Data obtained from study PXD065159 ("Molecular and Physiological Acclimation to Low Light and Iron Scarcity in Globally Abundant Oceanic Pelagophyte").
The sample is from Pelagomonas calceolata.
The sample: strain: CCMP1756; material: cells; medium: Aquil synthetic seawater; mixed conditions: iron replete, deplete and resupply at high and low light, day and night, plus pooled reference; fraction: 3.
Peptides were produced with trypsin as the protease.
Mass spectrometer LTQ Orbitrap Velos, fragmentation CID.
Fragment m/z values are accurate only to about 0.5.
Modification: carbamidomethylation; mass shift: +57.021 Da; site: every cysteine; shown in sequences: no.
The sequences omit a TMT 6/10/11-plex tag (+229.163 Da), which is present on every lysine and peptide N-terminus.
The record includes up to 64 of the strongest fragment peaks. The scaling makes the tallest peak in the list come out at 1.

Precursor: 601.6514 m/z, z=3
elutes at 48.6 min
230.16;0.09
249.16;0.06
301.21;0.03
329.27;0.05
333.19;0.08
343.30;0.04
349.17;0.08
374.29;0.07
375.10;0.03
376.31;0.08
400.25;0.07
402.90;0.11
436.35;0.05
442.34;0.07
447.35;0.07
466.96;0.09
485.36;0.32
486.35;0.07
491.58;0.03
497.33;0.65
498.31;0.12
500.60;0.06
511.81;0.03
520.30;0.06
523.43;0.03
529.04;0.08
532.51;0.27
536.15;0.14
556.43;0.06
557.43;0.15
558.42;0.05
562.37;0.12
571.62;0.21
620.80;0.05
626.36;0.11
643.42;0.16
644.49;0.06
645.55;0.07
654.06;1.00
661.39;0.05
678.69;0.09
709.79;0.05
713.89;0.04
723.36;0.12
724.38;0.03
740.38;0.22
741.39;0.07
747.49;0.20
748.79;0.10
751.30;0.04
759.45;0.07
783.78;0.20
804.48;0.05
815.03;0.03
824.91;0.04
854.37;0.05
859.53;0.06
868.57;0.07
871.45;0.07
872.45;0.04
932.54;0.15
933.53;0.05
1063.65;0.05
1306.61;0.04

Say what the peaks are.
400.25  y4
497.33  y5
249.16  y5^2
626.36  y6
740.38  y7
871.45  y8
436.35  y8^2
529.04  y10^2
301.21  b1
485.36  b3
747.49  b5
804.48  b6
402.90  b6^2
932.54  b7
466.96  b7^2
1063.65  b8
532.51  b8^2
1306.61  b10
654.06  b10^2
815.03  b14^2
723.36  y7-NH3
854.37  y8-NH3
523.43  b8-H2O^2
556.43  a4
486.35  b3 iso1
498.31  y5 iso1
724.38  y7-NH3 iso1
741.39  y7 iso1
872.45  y8 iso1
933.53  b7 iso1

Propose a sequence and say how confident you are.
#1 AALVYGQMNEPPGAR (prob. 0.99)

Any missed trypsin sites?
None were missed.

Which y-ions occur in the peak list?
y4, y5, y6, y7, y8 and y10.

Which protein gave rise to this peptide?
ATP synthase subunit beta (PECAL_5P13680, A0A8J2STP4), residues 233 to 247.

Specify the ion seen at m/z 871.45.
Identity of m/z 871.45: y8 - the last 8 residues (MNEPPGAR), charge 1+.